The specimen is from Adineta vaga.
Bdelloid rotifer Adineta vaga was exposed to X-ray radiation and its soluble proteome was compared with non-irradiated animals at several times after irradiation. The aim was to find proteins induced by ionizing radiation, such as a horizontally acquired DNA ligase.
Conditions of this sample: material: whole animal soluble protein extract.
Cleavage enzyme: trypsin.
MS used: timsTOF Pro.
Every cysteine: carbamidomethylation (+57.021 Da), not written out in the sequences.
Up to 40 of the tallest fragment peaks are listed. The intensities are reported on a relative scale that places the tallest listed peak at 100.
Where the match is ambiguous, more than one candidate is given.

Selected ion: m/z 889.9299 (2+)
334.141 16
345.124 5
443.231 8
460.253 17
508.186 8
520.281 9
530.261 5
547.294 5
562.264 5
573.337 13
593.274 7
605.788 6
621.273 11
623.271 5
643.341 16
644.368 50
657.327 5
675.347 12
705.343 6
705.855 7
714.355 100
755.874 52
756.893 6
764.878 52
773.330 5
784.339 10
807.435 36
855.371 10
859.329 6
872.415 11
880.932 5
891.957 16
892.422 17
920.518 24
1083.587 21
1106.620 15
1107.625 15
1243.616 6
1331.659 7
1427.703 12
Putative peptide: YSTPSCYLYALNQAK
How sure: 99%
Mods: only the fixed ones
Chemical formula: C80H119N19O25S
Theoretical neutral mass: 1777.8345 Da
Error: +6.0 ppm
Explained intensity: 71%
Backbone bonds with an ion: 9 of 14
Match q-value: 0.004
Observed mass: 1777.845 Da
Peptide ends: one end was not made by the enzyme
Residues the ladder does not order: Y1-S2, P4-S5, N12-K15
Peaks accounted for: [(460.253, "y4"), (573.337, "y5"), (644.368, "y6"), (807.435, "y7"), (920.518, "y8"), (1083.587, "y9"), (1243.616, "y10"), (1427.703, "y12"), (714.355, "y12(2+)"), (764.878, "y13(2+)"), (859.329, "b7"), (443.231, "y4-NH3"), (705.343, "y12-H2O(2+)"), (755.874, "y13-H2O(2+)"), (334.141, "b3-H2O"), (880.932, "parent-H2O(2+)"), (345.124, "internal PSC"), (508.186, "internal PSCY"), (621.273, "internal PSCYL"), (784.339, "internal PSCYLY")]